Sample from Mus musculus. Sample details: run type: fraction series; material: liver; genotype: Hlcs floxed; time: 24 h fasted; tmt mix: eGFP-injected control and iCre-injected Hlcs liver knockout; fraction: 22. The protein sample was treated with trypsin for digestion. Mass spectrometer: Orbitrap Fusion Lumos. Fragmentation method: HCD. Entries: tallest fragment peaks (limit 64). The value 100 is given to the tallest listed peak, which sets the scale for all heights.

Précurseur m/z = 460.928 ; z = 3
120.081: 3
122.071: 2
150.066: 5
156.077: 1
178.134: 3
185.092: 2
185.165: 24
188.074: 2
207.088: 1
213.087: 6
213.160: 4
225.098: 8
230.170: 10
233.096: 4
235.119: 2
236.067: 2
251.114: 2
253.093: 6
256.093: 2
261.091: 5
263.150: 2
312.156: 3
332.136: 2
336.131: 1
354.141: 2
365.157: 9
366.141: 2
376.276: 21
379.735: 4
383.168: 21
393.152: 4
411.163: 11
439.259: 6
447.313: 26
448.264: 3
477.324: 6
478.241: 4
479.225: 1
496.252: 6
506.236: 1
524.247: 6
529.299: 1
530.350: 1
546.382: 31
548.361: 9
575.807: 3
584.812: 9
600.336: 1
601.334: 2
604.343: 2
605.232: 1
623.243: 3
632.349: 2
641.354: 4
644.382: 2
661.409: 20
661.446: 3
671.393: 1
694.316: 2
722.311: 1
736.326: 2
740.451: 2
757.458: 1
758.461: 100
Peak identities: 376.28 -> y1, 447.31 -> y2, 546.38 -> y3, 661.41 -> y4, 758.46 -> y5, 379.74 -> y5 2+, 448.26 -> y6 2+, 584.81 -> y9 2+, 641.35 -> y10 2+, 213.16 -> b2, 644.38 -> y4-NH3, 740.45 -> y5-H2O, 439.26 -> y6-H2O 2+, 575.81 -> y9-H2O 2+, 632.35 -> y10-H2O 2+, 185.17 -> a2, 185.09 -> int. PD-CO, 213.09 -> int. PD, 225.10 -> int. DH-CO, 235.12 -> int. HP, 253.09 -> int. DH, 312.16 -> int. PDV, 336.13 -> int. TDH-H2O, 354.14 -> int. TDH, 411.16 -> int. GTDH, 230.17 -> intact tag
Peptide matches:
1. VLGTDHPDVAK[+229.1629] | firm
Mods: a TMT 6/10/11-plex tag on K11 | Elemental formula: C58[13C]4H102N15[15N]O19 | Calculated mass: 1379.7612 Da | Intensity explained: 71% | Cleavages seen: 8 of 10 | Protein match: Kinesin light chain 4 (Klc4, Q9DBS5) | Protein positions: 328-338 | Protein's organism: Mus musculus | Order not fixed by the main ion series: G3-D5